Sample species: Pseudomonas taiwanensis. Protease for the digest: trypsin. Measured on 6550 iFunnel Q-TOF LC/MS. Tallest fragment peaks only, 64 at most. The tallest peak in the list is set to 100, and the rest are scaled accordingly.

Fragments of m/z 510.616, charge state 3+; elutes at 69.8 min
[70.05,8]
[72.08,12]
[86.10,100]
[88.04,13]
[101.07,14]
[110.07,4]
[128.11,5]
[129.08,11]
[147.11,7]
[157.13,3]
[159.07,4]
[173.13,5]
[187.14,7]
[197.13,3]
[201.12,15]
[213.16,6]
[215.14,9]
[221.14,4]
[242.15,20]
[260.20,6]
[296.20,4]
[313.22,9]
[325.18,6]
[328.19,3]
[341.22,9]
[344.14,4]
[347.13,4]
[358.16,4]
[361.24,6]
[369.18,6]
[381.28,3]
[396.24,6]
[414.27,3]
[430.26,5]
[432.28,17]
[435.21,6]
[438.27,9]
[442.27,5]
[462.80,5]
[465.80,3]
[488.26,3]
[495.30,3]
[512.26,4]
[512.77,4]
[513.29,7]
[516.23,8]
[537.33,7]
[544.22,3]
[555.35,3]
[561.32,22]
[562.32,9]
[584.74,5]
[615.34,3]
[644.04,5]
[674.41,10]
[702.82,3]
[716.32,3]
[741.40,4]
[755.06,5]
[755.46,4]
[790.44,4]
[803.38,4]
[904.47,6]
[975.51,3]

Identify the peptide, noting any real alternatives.
GAIVTLADDIEATLK 99%

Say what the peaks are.
imm(V)	72.08
imm(L/I)	86.10
imm(D)	88.04
a2	101.07
y1	147.11
internal-VT-CO	173.13
internal-TL-CO	187.14
internal-TL-H2O	197.13
internal-VT	201.12
internal-IV	213.16
internal-TL	215.14
b3	242.15
y2	260.20
a4	313.22
b4	341.22
internal-DIE	358.16
y3	361.24
y4-H2O	414.27
y4	432.28
b5	442.27
y9(2+)	488.26
b6-H2O	537.33
b6	555.35
y5	561.32
y6	674.41
y8	904.47
y9	975.51

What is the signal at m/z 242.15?
The peak at m/z 242.15 is b3: the first 3 residues (GAI), charge 1+.

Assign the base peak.
Ion: imm(L/I). m/z: 86.10. Corresponds to the immonium ion of leucine or isoleucine.

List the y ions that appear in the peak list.
y1, y2, y3, y4, y5, y6, y8 and y9.